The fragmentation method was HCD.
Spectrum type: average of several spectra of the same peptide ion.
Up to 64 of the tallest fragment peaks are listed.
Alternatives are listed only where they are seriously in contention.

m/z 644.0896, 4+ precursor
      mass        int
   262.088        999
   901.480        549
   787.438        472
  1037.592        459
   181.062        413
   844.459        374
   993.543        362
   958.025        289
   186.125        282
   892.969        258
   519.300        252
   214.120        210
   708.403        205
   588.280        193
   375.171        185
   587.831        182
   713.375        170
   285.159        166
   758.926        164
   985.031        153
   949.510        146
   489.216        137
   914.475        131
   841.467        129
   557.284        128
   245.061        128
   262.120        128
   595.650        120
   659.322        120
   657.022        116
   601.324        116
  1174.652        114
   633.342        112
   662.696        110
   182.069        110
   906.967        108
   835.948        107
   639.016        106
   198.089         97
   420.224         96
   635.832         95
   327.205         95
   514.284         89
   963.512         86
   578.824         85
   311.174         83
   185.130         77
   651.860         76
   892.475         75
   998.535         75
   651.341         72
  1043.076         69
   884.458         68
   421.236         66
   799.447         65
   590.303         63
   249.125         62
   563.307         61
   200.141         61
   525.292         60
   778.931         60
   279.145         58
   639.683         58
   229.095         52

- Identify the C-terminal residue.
  R (arginine).

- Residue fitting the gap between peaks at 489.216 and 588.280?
  A residue mass of 99.068, that of valine (V), matches the observed gap of 99.064.

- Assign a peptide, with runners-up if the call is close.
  {"NM(ox)INVALNNGTLQHPVKGVHTGSR": "firm"}

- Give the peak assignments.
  {"int. AL": 185.130, "int. KG": 186.125, "b2-CH4SO": 198.089, "int. NV": 214.120, "int. NN": 229.095, "b2-NH3": 245.061, "b2": 262.088, "y5^2": 279.145, "int. NVA": 285.159, "b3-CH4SO": 311.174, "int. INV": 327.205, "b3": 375.171, "y4": 420.224, "y8^2": 421.236, "b4": 489.216, "y10^2": 519.300, "y15^3": 525.292, "y5": 557.284, "y16^3": 563.307, "y11-H2O^2": 578.824, "y11^2": 587.831, "b5": 588.280, "y17^3": 601.324, "y18^3": 639.016, "y12^2": 651.860, "b6": 659.322, "y19^3": 662.696, "y13^2": 708.403, "y7": 713.375, "y14^2": 758.926, "y15-NH3^2": 778.931, "y15^2": 787.438, "y16-NH3^2": 835.948, "y8": 841.467, "y16^2": 844.459, "y17-H2O^2": 892.475, "y17-NH3^2": 892.969, "y17^2": 901.480, "y18-NH3^2": 949.510, "y18^2": 958.025, "y19-NH3^2": 985.031, "y19^2": 993.543, "y10": 1037.592, "y20^2": 1043.076, "y11": 1174.652}

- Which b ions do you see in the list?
  b2, b3, b4, b5 and b6.

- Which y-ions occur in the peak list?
  y4, y5, y7, y8, y10, y11, y12, y13, y14, y15, y16, y17, y18, y19 and y20.

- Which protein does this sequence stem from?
  Small ribosomal subunit protein uS5 (rpsE, P0A7W1), residues 70 to 93.